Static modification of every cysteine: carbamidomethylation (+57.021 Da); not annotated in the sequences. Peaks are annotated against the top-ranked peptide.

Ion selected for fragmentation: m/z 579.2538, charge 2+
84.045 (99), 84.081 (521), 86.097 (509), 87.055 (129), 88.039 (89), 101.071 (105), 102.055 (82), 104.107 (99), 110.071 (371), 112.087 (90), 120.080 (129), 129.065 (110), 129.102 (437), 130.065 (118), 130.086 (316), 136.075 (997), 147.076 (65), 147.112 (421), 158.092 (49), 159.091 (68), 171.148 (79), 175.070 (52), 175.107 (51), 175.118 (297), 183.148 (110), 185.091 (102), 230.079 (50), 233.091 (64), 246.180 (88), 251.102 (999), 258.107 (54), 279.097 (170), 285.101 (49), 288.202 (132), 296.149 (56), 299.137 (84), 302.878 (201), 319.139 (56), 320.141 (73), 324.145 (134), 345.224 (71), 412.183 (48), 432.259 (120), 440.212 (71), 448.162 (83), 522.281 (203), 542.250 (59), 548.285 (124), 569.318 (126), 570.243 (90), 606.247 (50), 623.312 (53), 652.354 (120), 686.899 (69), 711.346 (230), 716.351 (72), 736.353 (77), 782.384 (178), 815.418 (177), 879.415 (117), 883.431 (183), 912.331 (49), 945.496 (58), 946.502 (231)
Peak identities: 84.081 immonium K-NH3, 88.039 a1, 110.071 immonium H, 129.102 y1-H2O, 130.086 y1-NH3, 136.075 immonium Y, 147.112 y1, 159.091 immonium W, 246.180 y2, 251.102 a2, 279.097 b2, 285.101 int. M[Oxidation]H, 296.149 int. HW-CO, 324.145 int. HW, 432.259 y3, 440.212 y6(2+), 448.162 int. YM[Oxidation]H, 569.318 y4, 652.354 y5-CH4SO, 716.351 y5, 815.418 y6-CH4SO, 879.415 y6, 912.331 b6
Best candidate: DYYM[Oxidation]HWVK, strong
Modifications: oxidation on M4 | Chemical formula: C55H72N12O14S | Mass error: -7.0 ppm | Explained intensity: 55% | Bonds covered: 6 of 7 | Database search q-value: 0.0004 | Precursor neutral mass: 1156.493 Da
Likely co-fragmented peptide: SSTTAYMELR (2+, m/z 579.78): 175.070 b2, 175.118 y1, 288.202 y2, 548.285 y4, 711.346 y5, 782.384 y6, 883.431 y7

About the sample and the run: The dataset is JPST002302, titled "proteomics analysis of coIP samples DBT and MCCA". The material is from Mus musculus. Conditions of this sample: genotype: wild type; treatment: IgG control pull-down. The proteins underwent trypsin digestion. Peptides were fragmented with HCD and the spectra were recorded on Q Exactive.